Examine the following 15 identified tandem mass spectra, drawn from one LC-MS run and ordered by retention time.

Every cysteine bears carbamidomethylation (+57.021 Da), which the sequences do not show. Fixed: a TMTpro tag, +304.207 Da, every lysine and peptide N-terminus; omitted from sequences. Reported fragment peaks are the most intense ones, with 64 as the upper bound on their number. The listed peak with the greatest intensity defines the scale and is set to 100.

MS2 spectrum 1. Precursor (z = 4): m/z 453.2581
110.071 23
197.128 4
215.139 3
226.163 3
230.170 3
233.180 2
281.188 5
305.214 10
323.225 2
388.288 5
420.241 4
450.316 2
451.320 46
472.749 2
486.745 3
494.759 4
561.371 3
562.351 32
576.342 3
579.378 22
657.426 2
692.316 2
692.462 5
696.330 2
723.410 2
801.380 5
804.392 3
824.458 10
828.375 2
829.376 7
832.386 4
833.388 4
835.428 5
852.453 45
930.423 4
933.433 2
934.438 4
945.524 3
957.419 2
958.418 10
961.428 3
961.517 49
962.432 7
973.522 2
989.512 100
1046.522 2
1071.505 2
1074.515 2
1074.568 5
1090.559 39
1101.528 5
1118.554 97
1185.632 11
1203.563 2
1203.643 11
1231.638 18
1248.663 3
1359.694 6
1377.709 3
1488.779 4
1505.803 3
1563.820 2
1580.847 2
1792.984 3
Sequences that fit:
  DRFEHELQK, probability 99%
PTMs: only the fixed ones; Molecular formula: C68[13C]14H130N18[15N]4O23; Precursor error: +0.1 ppm; Bond coverage: 8 of 8; Neutral mass: 1809.003 Da
Marked peaks: b5 at 989.512, b6 at 1118.554, a5 at 961.517, y1 at 451.320, b4 at 852.453, a6 at 1090.559, y2-17 at 562.351, imm. H at 110.071, y2 at 579.378, b7 at 1231.638, a7 at 1203.643, a4 at 824.458, cleaved tag at 305.214, b8 at 1359.694, b4-17 at 835.428, b6-17 at 1101.528, y3 at 692.462, b1 at 420.241, b5-17^2 at 486.745, b2 at 576.342, y2-18 at 561.371, y1^2 at 226.163, b3 at 723.410

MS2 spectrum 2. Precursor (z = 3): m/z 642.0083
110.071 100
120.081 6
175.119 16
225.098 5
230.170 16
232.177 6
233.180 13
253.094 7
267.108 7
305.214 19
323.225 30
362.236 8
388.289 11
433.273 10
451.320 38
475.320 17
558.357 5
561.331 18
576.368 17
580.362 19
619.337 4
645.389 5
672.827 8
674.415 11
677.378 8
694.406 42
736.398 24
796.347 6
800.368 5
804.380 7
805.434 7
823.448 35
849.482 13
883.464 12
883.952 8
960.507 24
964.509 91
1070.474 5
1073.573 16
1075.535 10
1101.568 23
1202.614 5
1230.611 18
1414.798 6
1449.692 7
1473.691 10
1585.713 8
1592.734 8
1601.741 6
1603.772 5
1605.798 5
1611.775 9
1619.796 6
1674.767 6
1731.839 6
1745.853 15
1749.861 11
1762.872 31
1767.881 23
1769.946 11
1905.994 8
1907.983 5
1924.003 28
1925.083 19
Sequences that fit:
  GITCLDHENEK, probability 99%
PTMs: only the fixed ones; Molecular formula: C69[13C]14H136N18[15N]4O27S; Precursor error: +0.7 ppm; Bond coverage: 10 of 10; Neutral mass: 1923.003 Da
Marked peaks: imm. H at 110.071, b6 at 964.509, y3 at 694.406, y1 at 451.320, y4 at 823.448, precursor at 1924.003, y5 at 960.507, b4 at 736.398, b7 at 1101.568, cleaved tag at 305.214, y2 at 580.362, b8 at 1230.611, b3 at 576.368, b2 at 475.320, a7 at 1073.573, b5 at 849.482, y6 at 1075.535, b10 at 1473.691, b1 at 362.236, b9^2 at 672.827, y3-17 at 677.378, y9 at 1449.692, y4-18 at 805.434, int(HE) at 267.108, int(DH) at 253.094, a8 at 1202.614, int(DH-28) at 225.098, b3-18 at 558.357

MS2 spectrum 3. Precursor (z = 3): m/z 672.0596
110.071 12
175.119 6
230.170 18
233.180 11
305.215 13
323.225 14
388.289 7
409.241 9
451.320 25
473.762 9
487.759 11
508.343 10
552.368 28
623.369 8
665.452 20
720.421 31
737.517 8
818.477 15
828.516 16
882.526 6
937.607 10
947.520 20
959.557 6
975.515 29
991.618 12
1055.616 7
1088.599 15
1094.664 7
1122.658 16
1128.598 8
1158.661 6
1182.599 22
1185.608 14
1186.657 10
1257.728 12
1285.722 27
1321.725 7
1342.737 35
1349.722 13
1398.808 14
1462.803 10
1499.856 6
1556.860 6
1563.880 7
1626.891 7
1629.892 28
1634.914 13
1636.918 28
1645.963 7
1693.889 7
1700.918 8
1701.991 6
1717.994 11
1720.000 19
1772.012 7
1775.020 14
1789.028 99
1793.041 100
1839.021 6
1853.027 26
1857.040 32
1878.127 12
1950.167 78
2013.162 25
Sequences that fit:
  KGM[Oxidation]NMYLTK, probability 90%
PTMs: oxidation on M3; Molecular formula: C71[13C]21H155N15[15N]6O23S2; Precursor error: -0.2 ppm; Bond coverage: 6 of 8; Neutral mass: 2013.157 Da
Marked peaks: y2 at 552.368, b6-64 at 1285.722, y1 at 451.320, y3 at 665.452, b5-64 at 1122.658, y4 at 828.516, b7-64 at 1398.808, cleaved tag at 305.215, b6 at 1349.722, b4-64 at 991.618, b5 at 1186.657, b7 at 1462.803, b1 at 737.517, b4 at 1055.616, a6 at 1321.725, b8-64 at 1499.856, y5 at 959.557, a5 at 1158.661

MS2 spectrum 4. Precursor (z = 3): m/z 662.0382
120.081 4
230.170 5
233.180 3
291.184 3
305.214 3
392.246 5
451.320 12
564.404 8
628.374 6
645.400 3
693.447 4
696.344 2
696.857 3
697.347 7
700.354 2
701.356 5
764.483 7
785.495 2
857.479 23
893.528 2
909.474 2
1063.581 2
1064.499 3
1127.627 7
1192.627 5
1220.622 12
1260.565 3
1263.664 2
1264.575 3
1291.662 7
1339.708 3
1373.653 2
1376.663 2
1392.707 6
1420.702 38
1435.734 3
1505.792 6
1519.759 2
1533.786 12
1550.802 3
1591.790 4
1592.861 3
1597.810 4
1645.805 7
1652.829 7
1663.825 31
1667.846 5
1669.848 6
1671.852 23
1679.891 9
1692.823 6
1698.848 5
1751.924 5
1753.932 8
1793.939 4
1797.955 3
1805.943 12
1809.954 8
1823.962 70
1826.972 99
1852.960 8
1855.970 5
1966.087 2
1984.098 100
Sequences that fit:
  SPRPDSFEAEIK, probability 99%
PTMs: only the fixed ones; Molecular formula: C76[13C]14H144N18[15N]4O27; Precursor error: +0.3 ppm; Bond coverage: 8 of 11; Neutral mass: 1983.093 Da
Marked peaks: precursor at 1984.098, b10 at 1420.702, b5 at 857.479, b8 at 1220.622, y1 at 451.320, b11 at 1533.786, y2 at 564.404, y7 at 1127.627, y4 at 764.483, b9 at 1291.662, a11 at 1505.792, b3-17 at 628.374, a10 at 1392.707, b1 at 392.246, a8 at 1192.627, y3 at 693.447, imm. F at 120.081, b3 at 645.400, cleaved tag at 305.214, y11 at 1592.861, y9 at 1339.708, y5 at 893.528, a9 at 1263.664

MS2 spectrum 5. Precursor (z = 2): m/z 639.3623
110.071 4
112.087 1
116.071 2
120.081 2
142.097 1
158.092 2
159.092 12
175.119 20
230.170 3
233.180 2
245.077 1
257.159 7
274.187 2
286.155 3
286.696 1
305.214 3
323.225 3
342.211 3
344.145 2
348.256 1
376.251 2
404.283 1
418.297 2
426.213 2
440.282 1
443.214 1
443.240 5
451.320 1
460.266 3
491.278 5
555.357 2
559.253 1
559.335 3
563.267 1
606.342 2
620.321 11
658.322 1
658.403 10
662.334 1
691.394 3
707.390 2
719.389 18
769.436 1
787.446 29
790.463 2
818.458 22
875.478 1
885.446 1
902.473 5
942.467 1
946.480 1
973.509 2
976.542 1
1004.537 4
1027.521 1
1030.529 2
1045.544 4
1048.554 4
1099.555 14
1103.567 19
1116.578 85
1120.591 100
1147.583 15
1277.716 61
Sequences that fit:
  ADEVVWVR, probability 99%
PTMs: only the fixed ones; Molecular formula: C52[13C]7H93N13[15N]2O16; Precursor error: +0.0 ppm; Bond coverage: 7 of 7; Neutral mass: 1276.710 Da
Marked peaks: precursor at 1277.716, y6 at 787.446, b5 at 818.458, y1 at 175.119, b4 at 719.389, imm. W at 159.092, b3 at 620.321, y5 at 658.403, y2-17 at 257.159, b2 at 491.278, y7 at 902.473, y3-17 at 443.240, b6 at 1004.537, y3 at 460.266, cleaved tag at 305.214, a4 at 691.394, y4 at 559.335, y2 at 274.187, b1 at 376.251, y1-17 at 158.092, int(DEV) at 344.145, a5 at 790.463, y7-17 at 885.446, a6 at 976.542, int(DEVV) at 443.214, y6-18 at 769.436, a1 at 348.256, imm. R-17 at 112.087

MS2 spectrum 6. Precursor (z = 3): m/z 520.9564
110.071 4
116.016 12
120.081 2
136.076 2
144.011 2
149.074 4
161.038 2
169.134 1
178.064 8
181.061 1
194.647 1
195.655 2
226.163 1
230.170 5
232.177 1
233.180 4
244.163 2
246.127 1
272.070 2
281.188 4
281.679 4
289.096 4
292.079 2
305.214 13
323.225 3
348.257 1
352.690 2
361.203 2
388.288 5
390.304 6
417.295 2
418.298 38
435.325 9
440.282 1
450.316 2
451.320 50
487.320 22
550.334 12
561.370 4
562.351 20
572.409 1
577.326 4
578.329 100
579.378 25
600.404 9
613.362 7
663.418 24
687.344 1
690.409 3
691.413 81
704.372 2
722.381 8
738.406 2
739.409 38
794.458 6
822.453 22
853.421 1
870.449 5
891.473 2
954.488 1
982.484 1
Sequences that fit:
  LCLMCQK, probability 99%
PTMs: only the fixed ones; Molecular formula: C54[13C]14H119N13[15N]4O17S3; Precursor error: -0.6 ppm; Bond coverage: 6 of 6; Neutral mass: 1559.847 Da
Marked peaks: b2 at 578.329, b3 at 691.413, y1 at 451.320, y3 at 739.409, b1 at 418.298, y2 at 579.378, a3 at 663.418, b4 at 822.453, y2-17 at 562.351, cleaved tag at 305.214, a2 at 550.334, y3-17 at 722.381, a4 at 794.458, a1 at 390.304, y4 at 870.449, int(CQ) at 289.096, y2-17^2 at 281.679, y2-18 at 561.370, int(MC) at 292.079, y1^2 at 226.163, a5 at 954.488, y4-17 at 853.421, b5 at 982.484

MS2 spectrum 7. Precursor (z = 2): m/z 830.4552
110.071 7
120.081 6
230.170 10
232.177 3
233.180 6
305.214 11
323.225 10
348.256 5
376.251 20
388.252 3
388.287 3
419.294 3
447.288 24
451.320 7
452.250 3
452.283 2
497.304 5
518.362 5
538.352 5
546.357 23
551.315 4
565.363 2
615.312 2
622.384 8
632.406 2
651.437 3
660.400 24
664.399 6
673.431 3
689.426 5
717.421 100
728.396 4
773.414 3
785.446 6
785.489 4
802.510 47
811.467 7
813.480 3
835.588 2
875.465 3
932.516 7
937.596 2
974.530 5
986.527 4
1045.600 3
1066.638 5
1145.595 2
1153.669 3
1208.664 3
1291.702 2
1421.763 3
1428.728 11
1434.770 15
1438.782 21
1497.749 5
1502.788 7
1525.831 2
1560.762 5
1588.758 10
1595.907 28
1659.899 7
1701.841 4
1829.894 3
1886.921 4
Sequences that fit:
  M[Oxidation]YLFYGNK, probability 90%
PTMs: oxidation on M1; Molecular formula: C66[13C]14H120N12[15N]4O19S; Precursor error: -1.7 ppm; Bond coverage: 7 of 7; Neutral mass: 1658.896 Da
Marked peaks: cleaved tag at 305.214, y3 at 622.384, y5 at 932.516, precursor at 1659.899, b4-64 at 811.467, y1 at 451.320, b3-64 at 664.399, y4 at 785.446, imm. F at 120.081, b5-64 at 974.530, b3 at 728.396, b2-64 at 551.315, b4 at 875.465, y6 at 1045.600, b1 at 452.250, y7 at 1208.664, y2 at 565.363, b2 at 615.312, b7-64 at 1145.595

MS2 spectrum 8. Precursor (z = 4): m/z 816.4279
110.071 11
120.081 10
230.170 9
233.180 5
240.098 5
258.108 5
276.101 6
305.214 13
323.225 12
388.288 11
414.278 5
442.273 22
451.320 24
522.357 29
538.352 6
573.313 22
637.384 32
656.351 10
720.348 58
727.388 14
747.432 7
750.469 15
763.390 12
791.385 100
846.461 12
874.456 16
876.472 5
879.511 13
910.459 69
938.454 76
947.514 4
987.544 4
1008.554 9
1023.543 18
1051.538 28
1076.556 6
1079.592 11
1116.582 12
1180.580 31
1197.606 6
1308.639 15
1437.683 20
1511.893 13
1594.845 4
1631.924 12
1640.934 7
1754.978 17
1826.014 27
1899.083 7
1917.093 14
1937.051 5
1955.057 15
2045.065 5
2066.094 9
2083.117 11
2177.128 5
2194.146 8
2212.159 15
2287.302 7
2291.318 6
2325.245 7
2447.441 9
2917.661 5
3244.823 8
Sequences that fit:
  HMM[Oxidation]AFIEQEANEKAEEIDAK, probability 95%
  HM[Oxidation]MAFIEQEANEKAEEIDAK, probability 5%
The peaks do not settle the modification site.
PTMs: oxidation on M3; Molecular formula: C123[13C]21H231N29[15N]6O45S2; Precursor error: -0.2 ppm; Bond coverage: 19 of 19; Neutral mass: 3261.682 Da
Marked peaks (first sequence): b4 at 791.385, b5 at 938.454, a5 at 910.459, b3 at 720.348, y3 at 637.384, b7 at 1180.580, y2 at 522.357, b6 at 1051.538, y11 at 1826.014, y1 at 451.320, b1 at 442.273, b2 at 573.313, b9 at 1437.683, a6 at 1023.543, y10 at 1754.978, b5-64 at 874.456, b8 at 1308.639, y12 at 1955.057, y4 at 750.469, y14 at 2212.159, b4-64 at 727.388, y5 at 879.511, cleaved tag at 305.214, y8 at 1511.893, b7-64 at 1116.582, a4 at 763.390, imm. H at 110.071, y7 at 1079.592, y13 at 2083.117, imm. F at 120.081, b3-64 at 656.351, y13-17 at 2066.094, y6 at 1008.554, y14-18 at 2194.146, y9 at 1640.934, int(ANEK) at 747.432, y15 at 2325.245, int(EQ) at 258.108, a1 at 414.278, int(EQ-18) at 240.098, y12-18 at 1937.051, b6-64 at 987.544

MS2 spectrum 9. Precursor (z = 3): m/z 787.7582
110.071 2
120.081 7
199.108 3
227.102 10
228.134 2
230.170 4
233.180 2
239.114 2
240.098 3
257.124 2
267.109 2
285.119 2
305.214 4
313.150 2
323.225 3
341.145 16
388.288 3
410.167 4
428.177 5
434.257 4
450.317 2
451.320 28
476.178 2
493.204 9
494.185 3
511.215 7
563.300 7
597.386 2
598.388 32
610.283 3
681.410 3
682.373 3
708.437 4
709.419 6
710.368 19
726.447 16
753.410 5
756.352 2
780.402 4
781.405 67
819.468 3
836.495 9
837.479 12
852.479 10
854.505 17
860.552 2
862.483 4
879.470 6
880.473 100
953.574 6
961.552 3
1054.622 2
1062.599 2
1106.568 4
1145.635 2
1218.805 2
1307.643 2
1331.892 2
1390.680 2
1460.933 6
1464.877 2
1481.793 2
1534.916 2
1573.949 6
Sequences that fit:
  EEFAVPENSTVQQFK, probability 99%
PTMs: only the fixed ones; Molecular formula: C94[13C]14H167N21[15N]4O33; Precursor error: +0.8 ppm; Bond coverage: 12 of 14; Neutral mass: 2360.253 Da
Marked peaks: b5 at 880.473, b4 at 781.405, y2 at 598.388, y1 at 451.320, b3 at 710.368, y4 at 854.505, int(PEN) at 341.145, y3 at 726.447, y4-17 at 837.479, a5 at 852.479, int(PE) at 227.102, y4-18 at 836.495, b2 at 563.300, imm. F at 120.081, y3-17 at 709.419, y5 at 953.574, a4 at 753.410, int(PENS) at 428.177, cleaved tag at 305.214, b7 at 1106.568, y3-18 at 708.437, b1 at 434.257, int(PE-28) at 199.108, a3 at 682.373, int(QQ) at 257.124, y10 at 1481.793, y6 at 1054.622, int(VQ) at 228.134, b9 at 1307.643, b10-18 at 1390.680

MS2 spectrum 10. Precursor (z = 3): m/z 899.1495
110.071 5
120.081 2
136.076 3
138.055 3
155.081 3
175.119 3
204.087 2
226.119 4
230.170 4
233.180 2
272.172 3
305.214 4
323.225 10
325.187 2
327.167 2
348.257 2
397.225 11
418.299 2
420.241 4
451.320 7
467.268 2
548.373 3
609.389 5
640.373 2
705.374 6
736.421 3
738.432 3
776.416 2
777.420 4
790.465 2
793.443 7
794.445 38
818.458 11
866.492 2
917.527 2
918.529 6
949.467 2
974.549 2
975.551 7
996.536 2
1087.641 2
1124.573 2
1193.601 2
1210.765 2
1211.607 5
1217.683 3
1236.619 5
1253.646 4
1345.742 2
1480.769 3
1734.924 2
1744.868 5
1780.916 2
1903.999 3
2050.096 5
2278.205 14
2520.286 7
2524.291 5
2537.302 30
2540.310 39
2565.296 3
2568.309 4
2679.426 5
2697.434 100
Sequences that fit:
  DVEGIVGLEQVSSLGDGPPGGRPR, probability 90%
PTMs: only the fixed ones; Molecular formula: C109[13C]7H192N32[15N]2O39; Precursor error: +0.2 ppm; Bond coverage: 10 of 23; Neutral mass: 2694.427 Da
Marked peaks: y8^2 at 397.225, b5 at 818.458, y8 at 793.443, b4 at 705.374, cleaved tag at 305.214, b1 at 420.241, y1 at 175.119, y7 at 736.421, y2 at 272.172, b6 at 917.527, b7 at 974.549, b8 at 1087.641, y8-17 at 776.416, a5 at 790.465

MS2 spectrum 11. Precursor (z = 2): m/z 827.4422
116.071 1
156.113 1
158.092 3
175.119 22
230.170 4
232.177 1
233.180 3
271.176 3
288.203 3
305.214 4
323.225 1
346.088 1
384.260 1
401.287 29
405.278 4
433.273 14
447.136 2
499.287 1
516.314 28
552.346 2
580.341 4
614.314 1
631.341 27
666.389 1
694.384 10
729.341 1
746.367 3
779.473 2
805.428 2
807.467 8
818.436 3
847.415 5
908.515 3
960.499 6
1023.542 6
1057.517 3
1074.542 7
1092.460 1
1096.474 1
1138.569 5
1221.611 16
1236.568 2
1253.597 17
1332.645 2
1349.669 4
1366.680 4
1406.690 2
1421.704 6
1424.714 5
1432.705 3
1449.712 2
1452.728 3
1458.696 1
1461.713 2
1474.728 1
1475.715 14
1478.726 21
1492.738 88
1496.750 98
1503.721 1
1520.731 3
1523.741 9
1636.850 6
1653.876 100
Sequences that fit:
  QFNLTDDDLLR, probability 99%
PTMs: only the fixed ones; Molecular formula: C66[13C]7H117N17[15N]2O24; Precursor error: +0.2 ppm; Bond coverage: 10 of 10; Neutral mass: 1652.870 Da
Marked peaks: precursor at 1653.876, y3 at 401.287, y4 at 516.314, y5 at 631.341, y1 at 175.119, b8 at 1253.597, y10 at 1221.611, b1 at 433.273, b3 at 694.384, b4 at 807.467, y9 at 1074.542, b6 at 1023.542, y8 at 960.499, y7 at 847.415, b7 at 1138.569, b2 at 580.341, cleaved tag at 305.214, b9 at 1366.680, a1 at 405.278, y2-17 at 271.176, y6 at 746.367, y9-17 at 1057.517, b5 at 908.515, y1-17 at 158.092, y2 at 288.203, precursor-18^2 at 818.436, a4 at 779.473, a2 at 552.346, int(TDDD) at 447.136, b8-17 at 1236.568, y4-17 at 499.287, y5-17 at 614.314, y6-17 at 729.341, y3-17 at 384.260, int(DDD) at 346.088, a3 at 666.389

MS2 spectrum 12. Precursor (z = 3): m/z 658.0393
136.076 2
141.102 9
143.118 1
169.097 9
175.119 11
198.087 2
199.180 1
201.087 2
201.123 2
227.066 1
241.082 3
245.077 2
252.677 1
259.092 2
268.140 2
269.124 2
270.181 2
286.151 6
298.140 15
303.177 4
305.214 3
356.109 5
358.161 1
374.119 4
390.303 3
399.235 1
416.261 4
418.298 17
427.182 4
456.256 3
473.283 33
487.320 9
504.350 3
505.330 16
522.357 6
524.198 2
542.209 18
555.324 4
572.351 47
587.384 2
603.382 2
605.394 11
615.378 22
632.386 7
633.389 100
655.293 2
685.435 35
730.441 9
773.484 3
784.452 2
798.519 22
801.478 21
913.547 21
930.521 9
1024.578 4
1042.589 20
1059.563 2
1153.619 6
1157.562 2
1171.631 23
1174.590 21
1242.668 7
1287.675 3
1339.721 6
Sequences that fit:
  LSQPAEEDLIVGLQR, probability 99%
PTMs: only the fixed ones; Molecular formula: C80[13C]7H147N21[15N]2O28; Precursor error: -0.0 ppm; Bond coverage: 14 of 14; Neutral mass: 1971.096 Da
Marked peaks: b3 at 633.389, y5 at 572.351, y6 at 685.435, y4 at 473.283, y10 at 1171.631, y7 at 798.519, b3-18 at 615.378, b8 at 1174.590, y8 at 913.547, b5 at 801.478, y9 at 1042.589, int(PAEED) at 542.209, b1 at 418.298, b2 at 505.330, int(PAE) at 298.140, y1 at 175.119, a3 at 605.394, int(PA) at 169.097, b6 at 930.521, b2-18 at 487.320, b4 at 730.441, int(PA-28) at 141.102, y11 at 1242.668, y2-17 at 286.151, y10-18 at 1153.619, y12 at 1339.721, int(EED-18) at 356.109, y3 at 416.261, int(PAEE) at 427.182, y2 at 303.177, y9-18 at 1024.578, y5-17 at 555.324, int(EED) at 374.119, a1 at 390.303, int(EE-18) at 241.082, b9 at 1287.675, y4-17 at 456.256, cleaved tag at 305.214, a5 at 773.484, int(ED) at 245.077, b5-17 at 784.452, int(EE) at 259.092, int(AE) at 201.087, int(PAEEDL) at 655.293, b7 at 1059.563, int(IVG) at 270.181, b8-17 at 1157.562, y3-17 at 399.235, int(EDL) at 358.161, int(ED-18) at 227.066

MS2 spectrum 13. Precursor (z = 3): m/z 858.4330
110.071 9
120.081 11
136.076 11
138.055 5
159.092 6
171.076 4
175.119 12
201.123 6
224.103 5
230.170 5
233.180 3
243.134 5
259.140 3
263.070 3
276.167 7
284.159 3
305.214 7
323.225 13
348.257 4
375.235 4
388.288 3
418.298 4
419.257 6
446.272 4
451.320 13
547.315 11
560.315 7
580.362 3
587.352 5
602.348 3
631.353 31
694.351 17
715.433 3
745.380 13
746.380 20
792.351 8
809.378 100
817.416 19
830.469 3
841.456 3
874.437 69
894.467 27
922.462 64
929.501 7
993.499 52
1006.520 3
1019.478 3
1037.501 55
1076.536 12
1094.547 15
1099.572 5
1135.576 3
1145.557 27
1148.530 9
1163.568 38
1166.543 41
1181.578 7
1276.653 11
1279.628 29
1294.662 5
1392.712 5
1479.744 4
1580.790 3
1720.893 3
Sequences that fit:
  NQM[Oxidation]DIATSLLEYGADANAVTR, probability 99%
PTMs: oxidation on M3; Molecular formula: C102[13C]7H178N28[15N]2O39S; Precursor error: +0.3 ppm; Bond coverage: 20 of 20; Neutral mass: 2572.277 Da
Marked peaks: b4 at 809.378, y9 at 874.437, b5 at 922.462, y10 at 1037.501, b6 at 993.499, y11 at 1166.543, b8-18 at 1163.568, y6 at 631.353, y12 at 1279.628, a5 at 894.467, y7 at 746.380, y8 at 817.416, b3 at 694.351, b7 at 1094.547, b4-64 at 745.380, b7-18 at 1076.536, y1 at 175.119, b9-18 at 1276.653, imm. Y at 136.076, b2 at 547.315, y11-18 at 1148.530, b4-17 at 792.351, b6-64 at 929.501, cleaved tag at 305.214, y5 at 560.315, b8 at 1181.578, y2 at 276.167, int(SL) at 201.123, b1 at 419.257, b9 at 1294.662, y13 at 1392.712, int(LE) at 243.134, y14 at 1479.744, y3 at 375.235, y4 at 446.272, y15 at 1580.790, int(M[Oxidation]D) at 263.070, y2-17 at 259.140

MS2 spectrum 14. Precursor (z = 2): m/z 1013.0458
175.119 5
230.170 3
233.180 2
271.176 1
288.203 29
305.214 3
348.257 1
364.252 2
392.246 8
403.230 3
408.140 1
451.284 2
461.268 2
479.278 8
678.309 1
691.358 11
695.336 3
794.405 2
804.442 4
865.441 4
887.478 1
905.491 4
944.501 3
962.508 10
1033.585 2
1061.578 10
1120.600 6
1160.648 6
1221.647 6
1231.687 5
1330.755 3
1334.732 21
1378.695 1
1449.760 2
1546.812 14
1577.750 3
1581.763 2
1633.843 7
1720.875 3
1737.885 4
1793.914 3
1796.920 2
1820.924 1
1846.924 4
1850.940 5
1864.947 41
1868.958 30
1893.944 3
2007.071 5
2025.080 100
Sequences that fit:
  SSPDLTGVVAVYEDLR, probability 99%
PTMs: only the fixed ones; Molecular formula: C83[13C]7H146N20[15N]2O30; Precursor error: +1.0 ppm; Bond coverage: 14 of 15; Neutral mass: 2024.077 Da
Marked peaks: precursor at 2025.080, y2 at 288.203, y12 at 1334.732, y14 at 1546.812, b4 at 691.358, b8 at 1061.578, b7 at 962.508, b2 at 479.278, b1 at 392.246, y15 at 1633.843, y11 at 1221.647, y10 at 1120.600, b9 at 1160.648, y1 at 175.119, b10 at 1231.687, y7 at 865.441, b5 at 804.442, b6 at 905.491, b14 at 1737.885, b7-18 at 944.501, y5 at 695.336, b11 at 1330.755, cleaved tag at 305.214, y3 at 403.230, a2 at 451.284, y6 at 794.405, a8 at 1033.585, a1 at 364.252, b2-18 at 461.268, y13 at 1449.760, y2-17 at 271.176, y5-17 at 678.309, b6-18 at 887.478, int(YED) at 408.140

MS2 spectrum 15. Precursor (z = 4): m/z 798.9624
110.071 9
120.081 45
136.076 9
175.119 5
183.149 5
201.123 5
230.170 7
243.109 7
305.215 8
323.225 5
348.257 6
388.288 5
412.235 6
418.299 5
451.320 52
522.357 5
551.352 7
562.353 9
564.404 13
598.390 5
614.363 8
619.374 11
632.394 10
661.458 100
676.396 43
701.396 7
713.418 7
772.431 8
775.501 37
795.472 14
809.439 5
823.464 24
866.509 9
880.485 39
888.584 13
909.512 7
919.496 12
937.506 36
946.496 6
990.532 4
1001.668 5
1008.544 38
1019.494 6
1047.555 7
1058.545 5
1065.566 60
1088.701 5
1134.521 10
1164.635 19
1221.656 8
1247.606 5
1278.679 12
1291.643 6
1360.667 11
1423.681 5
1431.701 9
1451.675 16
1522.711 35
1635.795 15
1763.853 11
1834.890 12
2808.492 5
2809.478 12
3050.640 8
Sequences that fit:
  GSLGGFGGAGVGGITAVTVNQSLLNPLK, probability 99%
PTMs: only the fixed ones; Molecular formula: C130[13C]14H240N34[15N]4O42; Precursor error: +1.3 ppm; Bond coverage: 18 of 27; Neutral mass: 3191.820 Da
Marked peaks: y3 at 661.458, b10 at 1065.566, y1 at 451.320, imm. F at 120.081, b5 at 676.396, b7 at 880.485, b9 at 1008.544, y4 at 775.501, b8 at 937.506, b6 at 823.464, b11 at 1164.635, a6 at 795.472, y5 at 888.584, y2 at 564.404, b13 at 1278.679, b8-18 at 919.496, b4 at 619.374, b3 at 562.353, b12 at 1221.656, cleaved tag at 305.215, int(NQ) at 243.109, a8 at 909.512, b10-18 at 1047.555, int(SL) at 201.123, y7 at 1088.701, y6 at 1001.668, b9-18 at 990.532

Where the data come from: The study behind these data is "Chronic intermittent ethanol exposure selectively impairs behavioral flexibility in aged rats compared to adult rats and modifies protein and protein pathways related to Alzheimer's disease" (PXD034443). Material from Rattus norvegicus was analysed. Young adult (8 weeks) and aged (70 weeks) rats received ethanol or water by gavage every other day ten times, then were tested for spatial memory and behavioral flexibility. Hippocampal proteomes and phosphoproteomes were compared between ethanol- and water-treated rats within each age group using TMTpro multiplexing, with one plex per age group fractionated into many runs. Sample details: material: hippocampus; time: aged (70 weeks old at start); tmt mix: ethanol gavage and water gavage rats; fraction: 20. Proteins were cut into peptides with trypsin. The mass spectrometer used for acquisition was Q Exactive HF.